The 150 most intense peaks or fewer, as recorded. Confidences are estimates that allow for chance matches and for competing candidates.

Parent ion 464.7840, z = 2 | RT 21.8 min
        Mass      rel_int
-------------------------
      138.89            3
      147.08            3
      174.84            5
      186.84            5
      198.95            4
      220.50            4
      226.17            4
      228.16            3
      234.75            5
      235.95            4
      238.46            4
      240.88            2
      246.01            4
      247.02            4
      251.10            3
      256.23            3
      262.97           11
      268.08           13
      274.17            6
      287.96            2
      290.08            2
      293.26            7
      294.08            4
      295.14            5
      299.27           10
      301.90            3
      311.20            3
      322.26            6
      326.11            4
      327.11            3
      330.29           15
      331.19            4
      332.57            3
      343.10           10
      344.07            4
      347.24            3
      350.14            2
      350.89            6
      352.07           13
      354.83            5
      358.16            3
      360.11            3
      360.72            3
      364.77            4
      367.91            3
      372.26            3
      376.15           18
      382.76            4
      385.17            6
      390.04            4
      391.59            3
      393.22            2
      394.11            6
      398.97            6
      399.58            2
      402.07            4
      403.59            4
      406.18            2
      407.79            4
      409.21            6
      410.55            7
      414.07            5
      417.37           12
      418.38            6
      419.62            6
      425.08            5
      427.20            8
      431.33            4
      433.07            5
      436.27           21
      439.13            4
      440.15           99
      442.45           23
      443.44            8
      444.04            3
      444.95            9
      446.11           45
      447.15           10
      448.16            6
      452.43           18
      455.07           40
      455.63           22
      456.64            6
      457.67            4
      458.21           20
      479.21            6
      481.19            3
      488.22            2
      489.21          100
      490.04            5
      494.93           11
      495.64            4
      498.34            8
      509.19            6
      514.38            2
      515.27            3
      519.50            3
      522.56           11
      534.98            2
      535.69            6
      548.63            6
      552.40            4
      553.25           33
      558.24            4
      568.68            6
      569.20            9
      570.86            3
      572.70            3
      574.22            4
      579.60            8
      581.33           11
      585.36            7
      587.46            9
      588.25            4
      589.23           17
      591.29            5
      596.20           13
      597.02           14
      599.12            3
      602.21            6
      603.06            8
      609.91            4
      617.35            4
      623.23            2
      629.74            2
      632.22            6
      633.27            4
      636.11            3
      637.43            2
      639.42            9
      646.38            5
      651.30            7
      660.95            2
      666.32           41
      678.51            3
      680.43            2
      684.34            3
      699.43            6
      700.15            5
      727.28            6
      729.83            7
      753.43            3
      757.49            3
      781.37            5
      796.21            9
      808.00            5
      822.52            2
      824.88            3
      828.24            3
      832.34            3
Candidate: VYLLPPAR [99%]
Chemical formula: C45H73N11O10
Monoisotopic mass: 927.5542 Da
Intensity explained: 29%
Backbone bonds with an ion: 4 of 7
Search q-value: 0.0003
Precursor neutral mass: 927.553 Da
Cleavage: one end was not made by the enzyme
Order not fixed by the main ion series: V1-Y2, P6-R8
Peak labels: b2 (262.97); y3 (343.10); b3-H2O (358.16); b3 (376.15); y4 (440.15); parent-H2O++ (455.63); b4 (489.21); b4 isotope (490.04); y5 (553.25); y6 (666.32)

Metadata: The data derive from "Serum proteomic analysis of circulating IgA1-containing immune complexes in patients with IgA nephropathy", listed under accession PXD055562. Species: Homo sapiens. The study asks which serum proteins travel with IgA1 in circulating immune complexes in IgA nephropathy. Serum IgA1 from patients and healthy controls was purified and separated by size exclusion chromatography into three molecular forms: immune complexes, polymeric IgA1 and monomeric IgA1. Each form was proteolytically digested and its proteome profiled by LC-MS. The proteins had been digested by trypsin. Instrument used: LTQ Orbitrap Velos. Expect fragment mass errors of up to 0.5 m/z.